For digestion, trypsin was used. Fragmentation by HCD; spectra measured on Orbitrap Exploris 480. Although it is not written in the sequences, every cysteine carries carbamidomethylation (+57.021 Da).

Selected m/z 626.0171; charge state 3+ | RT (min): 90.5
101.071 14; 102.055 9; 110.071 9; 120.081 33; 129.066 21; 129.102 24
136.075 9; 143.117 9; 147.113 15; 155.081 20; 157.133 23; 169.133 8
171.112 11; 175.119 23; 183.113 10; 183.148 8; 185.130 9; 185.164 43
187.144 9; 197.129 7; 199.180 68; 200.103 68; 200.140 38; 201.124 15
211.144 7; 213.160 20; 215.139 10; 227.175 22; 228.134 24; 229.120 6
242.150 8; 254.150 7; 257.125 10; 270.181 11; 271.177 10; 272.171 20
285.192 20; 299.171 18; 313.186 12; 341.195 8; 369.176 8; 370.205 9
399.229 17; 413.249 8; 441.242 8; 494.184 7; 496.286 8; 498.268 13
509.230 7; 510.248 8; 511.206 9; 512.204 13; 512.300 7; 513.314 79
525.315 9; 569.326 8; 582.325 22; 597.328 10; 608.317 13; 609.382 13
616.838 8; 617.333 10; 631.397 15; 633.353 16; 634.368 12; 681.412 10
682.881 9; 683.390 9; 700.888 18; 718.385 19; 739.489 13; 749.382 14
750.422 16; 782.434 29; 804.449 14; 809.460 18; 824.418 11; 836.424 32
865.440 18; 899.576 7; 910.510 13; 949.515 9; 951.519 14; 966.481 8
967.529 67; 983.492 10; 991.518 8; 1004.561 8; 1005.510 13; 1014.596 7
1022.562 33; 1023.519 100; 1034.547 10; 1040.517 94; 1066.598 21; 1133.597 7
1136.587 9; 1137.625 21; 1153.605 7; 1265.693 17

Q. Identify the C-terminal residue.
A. Lysine, written K.

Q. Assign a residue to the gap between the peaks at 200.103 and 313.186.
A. The observed gap, 113.083, agrees with the residue mass of leucine or isoleucine (L/I), 113.084.

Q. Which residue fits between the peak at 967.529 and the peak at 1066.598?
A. Subtraction gives 99.069, which matches the residue mass of valine (V) (99.068).

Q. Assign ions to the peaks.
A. 147.11 y1, 341.20 y3, 525.32 y5, 681.41 y7, 809.46 y9, 910.51 y10, 967.53 y11, 1066.60 y12, 1137.63 y13, 569.33 y13++, 1265.69 y15, 633.35 y15++, 682.88 y16++, 782.43 y19++, 129.07 b2, 200.10 b3, 313.19 b4, 370.21 b5, 441.24 b6, 129.10 y1-H2O, 949.52 y11-H2O, 101.07 a2, 285.19 a4, 413.25 a6, 228.13 int(AVG), 242.15 int(AIG), 299.17 int(GAAV), 110.07 Imm-H

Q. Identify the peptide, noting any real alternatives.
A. GAAIGAAVGAAVGTGAGVAIGHK (secure)
Further peaks fit a co-eluting peptide: VLGFSDFQIAR (2+), giving 175.12 y1, 213.16 b2, 270.18 b3, 634.37 y5, 836.42 y7, 983.49 y8, 1040.52 y9, 1153.61 y10